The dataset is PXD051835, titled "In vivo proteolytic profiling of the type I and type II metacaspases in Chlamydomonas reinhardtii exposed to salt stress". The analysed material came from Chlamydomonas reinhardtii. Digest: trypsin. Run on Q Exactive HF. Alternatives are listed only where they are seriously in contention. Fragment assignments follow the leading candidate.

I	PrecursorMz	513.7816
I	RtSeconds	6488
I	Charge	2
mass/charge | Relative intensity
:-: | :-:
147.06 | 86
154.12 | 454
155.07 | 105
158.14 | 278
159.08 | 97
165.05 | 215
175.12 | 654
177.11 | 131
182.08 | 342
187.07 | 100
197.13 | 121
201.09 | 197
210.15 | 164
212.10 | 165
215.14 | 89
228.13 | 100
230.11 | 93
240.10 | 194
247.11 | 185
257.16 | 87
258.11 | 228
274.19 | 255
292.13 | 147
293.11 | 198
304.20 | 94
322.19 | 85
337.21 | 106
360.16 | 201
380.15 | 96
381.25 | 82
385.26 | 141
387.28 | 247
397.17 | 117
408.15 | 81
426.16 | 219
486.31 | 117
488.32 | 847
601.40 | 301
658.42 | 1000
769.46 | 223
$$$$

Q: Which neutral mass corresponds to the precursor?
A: 1025.549 Da, calculated as (m/z − 1.00728) × 2.

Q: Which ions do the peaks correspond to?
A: {"175.12": "y1 +R", "274.19": "y2 +V", "488.32": "y4 +TL", "601.40": "y5 +L", "658.42": "y6 +G", "240.10": "b3 +[Gln->pyro-Glu]-QGA", "426.16": "b5 +EG", "257.16": "y2-NH3", "769.46": "y7-H2O", "408.15": "b5-H2O", "212.10": "a3", "187.07": "internal EG", "197.13": "internal LT-H2O", "201.09": "internal AE", "215.14": "internal LT", "258.11": "internal GAE"}

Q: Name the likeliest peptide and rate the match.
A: [Gln->pyro-Glu]-QGAEGLTLVR
How sure: 99%

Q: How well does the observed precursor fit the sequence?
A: m/z calculated: 513.7826. Resulting error: -1.9 ppm.